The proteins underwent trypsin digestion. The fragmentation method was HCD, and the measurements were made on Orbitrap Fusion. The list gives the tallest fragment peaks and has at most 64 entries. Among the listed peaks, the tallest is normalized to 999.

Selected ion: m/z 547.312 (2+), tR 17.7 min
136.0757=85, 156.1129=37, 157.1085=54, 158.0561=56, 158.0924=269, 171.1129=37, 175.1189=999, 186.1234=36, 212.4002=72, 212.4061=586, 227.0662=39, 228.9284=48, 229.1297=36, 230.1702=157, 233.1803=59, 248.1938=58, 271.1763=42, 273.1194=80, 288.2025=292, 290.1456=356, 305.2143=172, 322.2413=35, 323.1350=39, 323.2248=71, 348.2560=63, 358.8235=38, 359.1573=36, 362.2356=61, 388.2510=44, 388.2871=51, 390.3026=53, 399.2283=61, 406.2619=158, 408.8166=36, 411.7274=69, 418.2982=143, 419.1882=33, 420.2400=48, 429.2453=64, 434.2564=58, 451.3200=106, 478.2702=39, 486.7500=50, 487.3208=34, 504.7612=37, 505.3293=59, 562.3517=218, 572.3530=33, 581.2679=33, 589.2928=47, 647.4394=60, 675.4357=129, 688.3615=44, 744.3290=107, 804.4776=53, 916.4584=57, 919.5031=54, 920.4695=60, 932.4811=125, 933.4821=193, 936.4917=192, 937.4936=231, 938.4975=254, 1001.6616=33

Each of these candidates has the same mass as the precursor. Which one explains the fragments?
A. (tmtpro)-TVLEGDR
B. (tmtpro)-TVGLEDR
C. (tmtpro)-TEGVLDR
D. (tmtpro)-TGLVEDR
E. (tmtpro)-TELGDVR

Option B. Counting the matched b and y ions gives 8 for A, 11 for B, 6 for C, 8 for D and 4 for E.

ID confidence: 99%
Annotated peaks:
ion	m/z
y1	175.12
y2	290.15
y1-NH3	158.09
b3	562.35
whole tag	305.21
b1	406.26
b4	675.44
y2-NH3	273.12
a4	647.44
b2	505.33
y1-H2O	157.11
b6	919.50
b5	804.48
y5	589.29
y6	688.36
b2-H2O	487.32
y3	419.19